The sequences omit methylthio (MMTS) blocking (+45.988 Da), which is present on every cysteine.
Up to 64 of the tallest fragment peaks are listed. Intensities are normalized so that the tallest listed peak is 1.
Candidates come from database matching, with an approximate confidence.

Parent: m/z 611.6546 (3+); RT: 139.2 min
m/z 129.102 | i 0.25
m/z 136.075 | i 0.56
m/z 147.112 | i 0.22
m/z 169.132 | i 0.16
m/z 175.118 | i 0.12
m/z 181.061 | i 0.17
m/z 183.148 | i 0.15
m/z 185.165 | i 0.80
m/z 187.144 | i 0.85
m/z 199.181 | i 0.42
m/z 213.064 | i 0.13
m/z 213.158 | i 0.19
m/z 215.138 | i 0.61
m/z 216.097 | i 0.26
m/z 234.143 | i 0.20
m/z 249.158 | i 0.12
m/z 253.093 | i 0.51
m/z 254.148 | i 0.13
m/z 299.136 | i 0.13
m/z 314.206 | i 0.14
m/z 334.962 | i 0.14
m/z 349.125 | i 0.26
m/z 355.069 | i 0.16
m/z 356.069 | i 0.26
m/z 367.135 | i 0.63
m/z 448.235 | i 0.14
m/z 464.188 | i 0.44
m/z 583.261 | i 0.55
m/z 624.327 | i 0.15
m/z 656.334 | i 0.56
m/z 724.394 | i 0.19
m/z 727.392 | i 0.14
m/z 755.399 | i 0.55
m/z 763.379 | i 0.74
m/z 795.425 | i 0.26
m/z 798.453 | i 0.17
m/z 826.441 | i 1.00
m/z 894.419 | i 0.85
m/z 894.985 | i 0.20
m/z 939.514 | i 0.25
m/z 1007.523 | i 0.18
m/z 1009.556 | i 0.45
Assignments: 129.102 -> y1-H2O | 147.112 -> y1 | 234.143 -> y2 | 448.235 -> y4 | 656.334 -> b6 | 755.399 -> b7 | 763.379 -> y7 | 826.441 -> b8 | 894.419 -> y8 | 939.514 -> b9
Candidates, best first:
* GRLEEAVALMDSIDVSK (prob. 0.99)
Modifications: none; Elemental formula: C77H133N21O28S; Calculated mass: 1831.9350 Da; Precursor error: +3.8 ppm; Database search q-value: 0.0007; Organism: Saccharomyces cerevisiae; Neutral mass: 1831.942 Da; Stretches of unproven order: G1-A6, D11-I13, D14-V15

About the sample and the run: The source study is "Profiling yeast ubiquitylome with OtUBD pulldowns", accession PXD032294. The sample was taken from Saccharomyces cerevisiae. The study tests an affinity resin built from a high-affinity ubiquitin-binding domain (OtUBD) for enriching ubiquitylated proteins from budding yeast lysates. One experiment compares OtUBD resin with a control resin under native and denaturing lysis. A second compares OtUBD-enriched ubiquitylomes of wild-type yeast with E3 ligase deletion strains (bre1Δ, pib1Δ) by label-free quantitation. Recorded for this sample: material: whole cell lysate, affinity pulldown eluate; medium: YPD; time: mid-exponential phase. Proteins were subjected to digestion with trypsin. The mass spectrometer was Q Exactive.